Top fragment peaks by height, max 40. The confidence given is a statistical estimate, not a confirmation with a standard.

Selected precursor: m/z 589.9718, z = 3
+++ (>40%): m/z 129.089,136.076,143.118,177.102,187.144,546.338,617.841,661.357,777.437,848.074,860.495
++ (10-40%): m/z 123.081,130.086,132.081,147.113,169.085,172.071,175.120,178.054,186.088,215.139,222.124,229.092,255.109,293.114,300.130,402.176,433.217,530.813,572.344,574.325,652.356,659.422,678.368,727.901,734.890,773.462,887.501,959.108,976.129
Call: AGGNFSSSSLSNLGSVKR
Posterior probability: 99%
Formula: C73H122N24O27
Calculated mass: 1766.8911 Da
Precursor mass error: +1.4 ppm
Explained intensity: 39%
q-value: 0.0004
Protein match: IF rod domain-containing protein (XELAEV_18013626mg, A0A974DRP3)
Location: 41-58
Order taken from the database: A1-G3, S9-L10, G14-K17
Peak identities:
y(13)++: 661.357
y(12)++: 617.841
y(5): 546.338
y(8): 860.495
y(1): 175.120
y(11)++: 574.325
y(14)++: 734.890
y(7): 773.462
y(10)++: 530.813
b(4): 300.130
y(6): 659.422
internal-GGN: 229.092
b(3): 186.088
y(13)-H2O++: 652.356

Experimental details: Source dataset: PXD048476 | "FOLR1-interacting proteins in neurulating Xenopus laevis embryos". The sample originates from Xenopus laevis. enzyme=trypsin. The mass spectrometer used for acquisition was Q Exactive.